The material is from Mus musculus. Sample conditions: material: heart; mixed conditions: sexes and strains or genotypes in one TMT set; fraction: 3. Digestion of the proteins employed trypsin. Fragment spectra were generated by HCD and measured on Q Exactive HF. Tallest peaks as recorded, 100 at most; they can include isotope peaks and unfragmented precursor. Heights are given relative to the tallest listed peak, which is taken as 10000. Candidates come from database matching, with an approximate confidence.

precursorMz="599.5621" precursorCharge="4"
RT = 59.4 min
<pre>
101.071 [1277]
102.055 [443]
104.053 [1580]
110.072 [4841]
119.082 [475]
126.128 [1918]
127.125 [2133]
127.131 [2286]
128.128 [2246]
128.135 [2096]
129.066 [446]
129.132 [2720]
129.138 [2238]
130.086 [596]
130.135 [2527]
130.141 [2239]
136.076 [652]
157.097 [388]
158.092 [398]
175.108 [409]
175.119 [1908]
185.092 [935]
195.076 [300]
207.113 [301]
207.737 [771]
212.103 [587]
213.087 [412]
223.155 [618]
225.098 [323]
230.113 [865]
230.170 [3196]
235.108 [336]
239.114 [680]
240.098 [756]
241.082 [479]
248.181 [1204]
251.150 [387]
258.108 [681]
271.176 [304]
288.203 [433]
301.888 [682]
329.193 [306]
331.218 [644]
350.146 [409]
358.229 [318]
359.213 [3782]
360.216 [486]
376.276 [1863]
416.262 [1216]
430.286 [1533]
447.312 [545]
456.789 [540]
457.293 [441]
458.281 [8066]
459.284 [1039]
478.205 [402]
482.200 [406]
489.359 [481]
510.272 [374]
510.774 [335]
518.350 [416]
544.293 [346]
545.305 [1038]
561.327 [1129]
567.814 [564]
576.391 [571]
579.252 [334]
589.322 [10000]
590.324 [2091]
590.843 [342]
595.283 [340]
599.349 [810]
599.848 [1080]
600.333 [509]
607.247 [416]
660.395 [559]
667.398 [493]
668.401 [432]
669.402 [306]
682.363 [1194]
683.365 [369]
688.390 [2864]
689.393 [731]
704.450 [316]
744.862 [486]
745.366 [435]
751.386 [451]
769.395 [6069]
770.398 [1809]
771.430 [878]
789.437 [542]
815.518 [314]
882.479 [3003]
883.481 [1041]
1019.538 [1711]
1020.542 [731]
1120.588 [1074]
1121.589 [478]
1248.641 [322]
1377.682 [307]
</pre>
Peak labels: 175.119 (y1), 288.203 (y2), 416.262 (y3), 545.305 (y4), 682.363 (y5), 769.395 (y6), 882.479 (y7), 1019.538 (y8), 510.272 (y8²⁺), 1120.588 (y9), 1248.641 (y10), 1377.682 (y11), 359.213 (b1), 458.281 (b2), 589.322 (b3), 688.390 (b4), 789.437 (b5), 158.092 (y1-NH3), 271.176 (y2-NH3), 751.386 (y6-H2O), 744.862 (y12-NH3²⁺), 771.430 (b5-H2O), 331.218 (a1), 430.286 (a2), 561.327 (a3), 660.395 (a4), 212.103 (internal TQ-H2O), 223.155 (internal HI-CO), 225.098 (internal SH), 230.113 (internal TQ), 239.114 (internal TH), 240.098 (internal QE-H2O), 251.150 (internal HI), 258.108 (internal QE), 482.200 (internal SHEQ), 101.071 (Imm-Q), 102.055 (Imm-E), 104.053 (Imm-M), 110.072 (Imm-H), 230.170 (whole tag), 126.128 (reporter ion), 127.125 (reporter ion), 127.131 (reporter ion), 128.128 (reporter ion), 128.135 (reporter ion), 129.132 (reporter ion), 129.138 (reporter ion), 130.135 (reporter ion), 130.141 (reporter ion), 360.216 (b1 iso1), 459.284 (b2 iso1), 510.774 (y8²⁺ iso1), 590.324 (b3 iso1), 683.365 (y5 iso1), 689.393 (b4 iso1), 745.366 (y12-NH3²⁺ iso1), 770.398 (y6 iso1), 883.481 (y7 iso1), 1020.542 (y8 iso1), 1121.589 (y9 iso1)
Leading candidate: [+229.1629]-EVMVTTQEQTHISHEQIR
Confidence: 0.99
Runners-up: -
Modifications: a TMT 6/10/11-plex tag on the N-terminus; Elemental formula: C98[13C]4H168N29[15N]O34S; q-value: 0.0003; Source protein: Titin (Ttn, A2ASS6); Protein's organism: Mus musculus; Order not shown by the fragments: T6-Q7